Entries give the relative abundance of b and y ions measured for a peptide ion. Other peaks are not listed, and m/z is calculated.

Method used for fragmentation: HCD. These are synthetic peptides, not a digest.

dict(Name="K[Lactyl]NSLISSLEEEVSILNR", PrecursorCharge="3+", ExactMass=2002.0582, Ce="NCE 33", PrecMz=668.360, peak_list={175.12: (18, "y1"), 289.16: (17, "y2"), 314.69: (2, "b5^2"), 315.17: (14, "b2"), 402.20: (13, "b3"), 402.25: (29, "y3"), 515.28: (18, "b4"), 515.33: (28, "y4"), 522.78: (3, "b9^2"), 602.36: (100, "y5"), 628.37: (14, "b5"), 701.43: (52, "y6"), 715.40: (4, "b6"), 802.43: (8, "b7"), 830.47: (24, "y7"), 915.51: (5, "b8"), 959.52: (34, "y8"), 1044.56: (3, "b9"), 1088.56: (18, "y9"), 1302.64: (3, "b11")})

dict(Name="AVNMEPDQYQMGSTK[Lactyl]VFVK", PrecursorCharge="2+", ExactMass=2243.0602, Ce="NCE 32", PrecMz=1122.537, peak_list={147.11: (33, "y1"), 171.11: (10, "b2"), 246.18: (6, "y2"), 285.16: (100, "b3"), 393.25: (25, "y3"), 416.20: (25, "b4"), 492.32: (9, "y4"), 545.24: (12, "b5"), 692.43: (7, "y5"), 757.32: (2, "b7"), 793.48: (3, "y6"), 850.42: (39, "y14^2"), 880.51: (10, "y7"), 885.38: (5, "b8"), 937.54: (38, "y8"), 980.46: (4, "y16^2"), 1037.48: (2, "y17^2"), 1068.58: (26, "y9"), 1196.63: (16, "y10"), 1359.70: (18, "y11"), 1487.76: (2, "y12"), 1602.78: (7, "y13"), 1699.84: (28, "y14")})

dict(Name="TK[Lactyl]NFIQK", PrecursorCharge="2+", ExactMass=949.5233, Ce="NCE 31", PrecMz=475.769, peak_list={147.11: (83, "y1"), 268.17: (7, "y4^2"), 275.17: (55, "y2"), 282.14: (10, "b4^2"), 302.17: (40, "b2"), 325.19: (10, "y5^2"), 388.26: (24, "y3"), 416.21: (30, "b3"), 425.25: (15, "y6^2"), 535.32: (18, "y4"), 563.28: (34, "b4"), 649.37: (100, "y5"), 676.37: (10, "b5"), 804.43: (3, "b6"), 849.48: (28, "y6")})

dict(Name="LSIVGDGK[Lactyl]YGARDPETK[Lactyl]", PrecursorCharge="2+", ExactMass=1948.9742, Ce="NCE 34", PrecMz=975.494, peak_list={201.12: (17, "b2"), 314.21: (100, "b3"), 413.28: (74, "b4"), 470.30: (41, "b5"), 473.24: (15, "y8^2"), 585.32: (27, "b6"), 642.35: (14, "b7"), 842.46: (19, "b8"), 1404.71: (10, "b13")})

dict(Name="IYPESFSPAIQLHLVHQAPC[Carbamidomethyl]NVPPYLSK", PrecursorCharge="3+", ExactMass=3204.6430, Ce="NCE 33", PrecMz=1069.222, peak_list={147.11: (5, "y1"), 234.14: (8, "y2"), 277.15: (9, "b2"), 347.23: (5, "y3"), 607.34: (10, "y5"), 704.40: (100, "y6"), 1174.59: (15, "y10"), 1191.64: (10, "y21^2"), 1352.21: (5, "y24^2"), 1510.75: (8, "y13")})

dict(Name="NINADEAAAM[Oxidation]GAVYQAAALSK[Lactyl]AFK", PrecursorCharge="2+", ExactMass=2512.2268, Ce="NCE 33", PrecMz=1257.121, peak_list={147.11: (30, "y1"), 228.13: (100, "b2"), 294.18: (24, "y2"), 342.18: (35, "b3"), 365.22: (26, "y3"), 413.21: (26, "b4"), 565.33: (25, "y4"), 652.37: (93, "y5"), 765.45: (66, "y6"), 836.49: (30, "y7"), 870.40: (20, "b9"), 907.52: (43, "y8"), 978.56: (38, "y9"), 1106.62: (22, "y10"), 1269.68: (48, "y11"), 1368.75: (26, "y12"), 1496.81: (22, "y14")})

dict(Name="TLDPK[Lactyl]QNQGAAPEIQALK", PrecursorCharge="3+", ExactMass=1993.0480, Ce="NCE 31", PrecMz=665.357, peak_list={147.11: (30, "y1"), 215.14: (57, "b2"), 230.15: (1, "y4^2"), 260.20: (8, "y2"), 314.17: (16, "b5^2"), 330.17: (36, "b3"), 331.23: (6, "y3"), 378.20: (1, "b6^2"), 399.74: (65, "y7^2"), 435.22: (10, "b7^2"), 459.29: (10, "y4"), 499.25: (8, "b8^2"), 527.76: (21, "b9^2"), 563.28: (1, "b10^2"), 563.32: (1, "y11^2"), 572.38: (20, "y5"), 620.34: (2, "y12^2"), 627.33: (11, "b5"), 647.33: (10, "b12^2"), 684.37: (1, "y13^2"), 701.42: (12, "y6"), 755.39: (11, "b6"), 768.39: (3, "b14^2"), 798.47: (100, "y7"), 832.95: (4, "y15^2"), 869.44: (3, "b7"), 869.51: (28, "y8"), 940.55: (17, "y9"), 997.49: (3, "b8"), 997.57: (21, "y10"), 1125.55: (2, "b10"), 1196.59: (1, "b11"), 1239.67: (4, "y12"), 1367.73: (2, "y13"), 1567.84: (1, "y14")})

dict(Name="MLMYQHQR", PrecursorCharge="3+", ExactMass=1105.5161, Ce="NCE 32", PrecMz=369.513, peak_list={175.12: (52, "y1"), 220.62: (7, "y3^2"), 245.13: (30, "b2"), 284.65: (7, "y4^2"), 303.18: (32, "y2"), 366.18: (60, "y5^2"), 431.70: (100, "y6^2"), 440.24: (71, "y3"), 488.25: (45, "y7^2"), 539.24: (1, "b4"), 568.30: (71, "y4"), 667.29: (1, "b5"), 731.36: (97, "y5"), 862.40: (20, "y6")})

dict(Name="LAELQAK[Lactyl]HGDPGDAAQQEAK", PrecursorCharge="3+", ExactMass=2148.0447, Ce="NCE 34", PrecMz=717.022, peak_list={147.11: (14, "y1"), 185.13: (68, "b2"), 218.15: (16, "y2"), 314.17: (47, "b3"), 347.19: (9, "y3"), 427.26: (5, "b4"), 475.25: (12, "y4"), 507.75: (15, "y10^2"), 555.31: (2, "b5"), 568.29: (1, "b10^2"), 603.31: (11, "y5"), 626.35: (2, "b6"), 662.30: (17, "y13^2"), 674.35: (22, "y6"), 702.84: (2, "b13^2"), 738.36: (3, "b14^2"), 745.38: (27, "y7"), 762.36: (8, "y14^2"), 797.88: (16, "y15^2"), 826.47: (2, "b7"), 860.41: (14, "y8"), 861.91: (9, "y16^2"), 917.43: (23, "y9"), 918.45: (26, "y17^2"), 963.53: (2, "b8"), 982.97: (23, "y18^2"), 1014.49: (100, "y10"), 1018.49: (20, "y19^2"), 1129.51: (7, "y11"), 1135.57: (20, "b10"), 1186.53: (28, "y12"), 1323.59: (22, "y13"), 1523.71: (3, "y14"), 1594.75: (2, "y15")})

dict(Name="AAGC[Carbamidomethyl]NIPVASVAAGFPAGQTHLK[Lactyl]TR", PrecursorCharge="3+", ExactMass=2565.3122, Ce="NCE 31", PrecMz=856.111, peak_list={143.08: (11, "b2"), 175.12: (17, "y1"), 200.10: (11, "b3"), 276.17: (13, "y2"), 363.72: (2, "y5^2"), 414.24: (8, "y6^2"), 476.28: (13, "y3"), 506.78: (1, "y8^2"), 589.37: (13, "y4"), 590.83: (48, "y10^2"), 664.36: (7, "y11^2"), 692.87: (5, "y12^2"), 726.43: (11, "y5"), 728.39: (8, "y13^2"), 763.91: (9, "y14^2"), 827.47: (8, "y6"), 856.96: (25, "y16^2"), 892.48: (10, "y17^2"), 941.45: (1, "b10"), 942.01: (6, "y18^2"), 955.53: (10, "y7"), 990.54: (55, "y19^2"), 1012.55: (11, "y8"), 1046.03: (2, "b22^2"), 1047.08: (2, "y20^2"), 1083.59: (4, "y9"), 1180.64: (100, "y10"), 1184.12: (1, "y22^2"), 1327.71: (20, "y11"), 1384.73: (42, "y12"), 1455.77: (18, "y13"), 1526.81: (21, "y14"), 1625.88: (2, "y15"), 1712.91: (3, "y16"), 1783.94: (1, "y17")})

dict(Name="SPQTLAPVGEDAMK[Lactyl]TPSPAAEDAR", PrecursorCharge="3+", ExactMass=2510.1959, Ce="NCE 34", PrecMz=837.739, peak_list={175.12: (100, "y1"), 185.09: (16, "b2"), 246.16: (31, "y2"), 361.18: (11, "y3"), 527.28: (16, "b5"), 598.32: (16, "b6"), 729.35: (14, "y7"), 816.38: (16, "y8"), 913.44: (71, "y9"), 1014.49: (21, "y10")})

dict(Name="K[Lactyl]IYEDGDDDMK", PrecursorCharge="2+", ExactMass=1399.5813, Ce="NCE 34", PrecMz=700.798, peak_list={147.11: (10, "y1"), 278.15: (21, "y2"), 314.21: (22, "b2"), 393.18: (9, "y3"), 477.27: (6, "b3"), 508.21: (14, "y4"), 623.23: (3, "y5"), 680.26: (26, "y6"), 795.28: (25, "y7"), 893.39: (4, "b7"), 924.33: (21, "y8"), 1087.39: (100, "y9"), 1200.47: (11, "y10")})